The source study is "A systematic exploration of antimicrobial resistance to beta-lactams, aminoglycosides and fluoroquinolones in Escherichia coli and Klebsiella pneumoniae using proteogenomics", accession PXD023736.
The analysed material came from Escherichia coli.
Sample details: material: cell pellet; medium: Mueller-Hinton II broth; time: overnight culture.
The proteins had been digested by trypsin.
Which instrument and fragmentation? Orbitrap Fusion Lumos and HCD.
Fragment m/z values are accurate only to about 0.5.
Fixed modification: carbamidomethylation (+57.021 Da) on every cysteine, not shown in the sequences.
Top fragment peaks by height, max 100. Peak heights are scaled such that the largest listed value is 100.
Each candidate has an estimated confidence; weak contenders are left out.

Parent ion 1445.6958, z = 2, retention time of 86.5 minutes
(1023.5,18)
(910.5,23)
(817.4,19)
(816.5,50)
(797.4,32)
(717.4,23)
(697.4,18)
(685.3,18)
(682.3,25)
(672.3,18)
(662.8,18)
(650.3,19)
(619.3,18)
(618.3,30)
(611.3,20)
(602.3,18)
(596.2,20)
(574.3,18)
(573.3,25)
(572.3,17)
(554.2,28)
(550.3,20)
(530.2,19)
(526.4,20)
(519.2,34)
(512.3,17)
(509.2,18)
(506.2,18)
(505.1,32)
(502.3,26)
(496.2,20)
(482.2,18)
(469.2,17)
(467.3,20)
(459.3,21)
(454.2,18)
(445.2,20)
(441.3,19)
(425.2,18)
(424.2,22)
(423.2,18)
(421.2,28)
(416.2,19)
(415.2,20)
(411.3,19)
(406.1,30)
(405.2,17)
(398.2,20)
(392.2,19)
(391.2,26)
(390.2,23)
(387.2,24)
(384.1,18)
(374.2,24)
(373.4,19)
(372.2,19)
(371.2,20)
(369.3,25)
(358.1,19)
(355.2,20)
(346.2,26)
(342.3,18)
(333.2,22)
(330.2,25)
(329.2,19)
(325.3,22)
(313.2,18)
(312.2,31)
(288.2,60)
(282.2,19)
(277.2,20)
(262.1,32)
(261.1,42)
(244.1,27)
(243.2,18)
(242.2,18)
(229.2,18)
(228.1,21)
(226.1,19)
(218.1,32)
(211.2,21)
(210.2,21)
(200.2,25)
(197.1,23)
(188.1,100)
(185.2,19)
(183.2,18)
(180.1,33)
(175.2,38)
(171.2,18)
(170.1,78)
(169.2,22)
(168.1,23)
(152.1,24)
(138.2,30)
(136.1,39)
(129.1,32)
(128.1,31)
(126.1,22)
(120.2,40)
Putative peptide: M[Oxidation]NENLPLYAFANTYSTLDVSLNDLR (strong)
Modifications: oxidation on M1
Formula: C127H196N32O43S
Precursor mass error: -2.9 ppm
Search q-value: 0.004
Precursor neutral mass: 2889.377 Da
Order taken from the database: M1-E3, P6-D18, S20-D23
Peak identities:
m/z 136.1: imm(Y)
m/z 175.2: y1
m/z 244.1: b2-H2O
m/z 288.2: y2
m/z 374.2: b3-NH3
m/z 391.2: b3
m/z 505.1: b4
m/z 618.3: b5
m/z 697.4: b6-H2O
m/z 717.4: y6
m/z 816.5: y7
m/z 817.4: y7 M+1